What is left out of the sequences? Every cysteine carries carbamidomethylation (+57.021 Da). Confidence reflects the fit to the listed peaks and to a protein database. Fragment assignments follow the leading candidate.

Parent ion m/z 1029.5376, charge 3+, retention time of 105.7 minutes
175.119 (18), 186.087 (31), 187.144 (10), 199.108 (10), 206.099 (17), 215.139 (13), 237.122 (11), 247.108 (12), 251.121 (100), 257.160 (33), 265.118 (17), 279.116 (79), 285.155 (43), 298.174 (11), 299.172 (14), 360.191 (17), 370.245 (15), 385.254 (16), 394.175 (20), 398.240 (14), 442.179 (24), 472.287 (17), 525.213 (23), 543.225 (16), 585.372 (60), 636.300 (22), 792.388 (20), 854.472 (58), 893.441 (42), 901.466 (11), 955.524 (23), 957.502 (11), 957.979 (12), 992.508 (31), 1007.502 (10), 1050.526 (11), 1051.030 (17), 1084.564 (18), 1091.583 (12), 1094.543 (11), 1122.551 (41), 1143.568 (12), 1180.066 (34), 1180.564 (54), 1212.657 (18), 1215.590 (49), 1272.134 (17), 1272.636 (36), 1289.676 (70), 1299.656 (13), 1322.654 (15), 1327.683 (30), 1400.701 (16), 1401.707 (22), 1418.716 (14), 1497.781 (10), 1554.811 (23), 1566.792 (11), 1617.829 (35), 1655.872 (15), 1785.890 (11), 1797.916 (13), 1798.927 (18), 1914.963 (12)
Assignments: 186.09 b3 | 257.16 a4 | 285.16 b4 | 298.17 internal PTV | 299.17 internal ALGG | 370.25 a5 | 398.24 b5 | 636.30 y5 | 792.39 y7 | 893.44 y8 | 992.51 y9 | 1091.58 y10 | 1272.64 y12-NH3 | 1289.68 y12 | 1400.70 y13-H2O | 1401.71 y13-H2O+i | 1418.72 y13 | 1797.92 b19 | 1798.93 b19+i
Proposed peptide: GGAVLTGGKPHALGGTFFEPTVVTGVTQEMK
Conf.: 0.90
Also possible: none found
PTMs: none
Calculated monoisotopic mass: 3085.5907 Da
Matched intensity: 31%
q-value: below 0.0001
Source protein: Succinate-semialdehyde dehydrogenase (gabD-2, Q5LN84)
Location: 372-402
Taxon: Ruegeria pomeroyi
Precursor neutral mass: 3085.591 Da
Further peaks fit a co-eluting peptide: MFYTLADGSSVEETGGLDKETPGDLSPIR [z=3] - 175.12 y1 | 279.12 b2 | 385.25 y3 | 442.18 b3 | 472.29 y4 | 543.23 b4 | 585.37 y5 | 854.47 y8 | 955.52 y9 | 1084.56 y10 | 1212.66 y11 | 1327.68 y12 | 1497.78 y14 | 1554.81 y15

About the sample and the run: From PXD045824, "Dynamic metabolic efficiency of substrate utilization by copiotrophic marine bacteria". Species listed for the study: Alteromonas macleodii and Ruegeria pomeroyi DSS-3. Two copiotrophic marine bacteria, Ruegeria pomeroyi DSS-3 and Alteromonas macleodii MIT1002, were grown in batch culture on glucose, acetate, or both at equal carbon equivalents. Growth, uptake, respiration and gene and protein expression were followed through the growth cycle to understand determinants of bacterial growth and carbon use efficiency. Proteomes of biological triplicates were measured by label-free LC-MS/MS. Conditions of this sample: strain: DSS-3; material: cells; medium: glucose + acetate. Digestion protease: trypsin. Instrument: Orbitrap Fusion.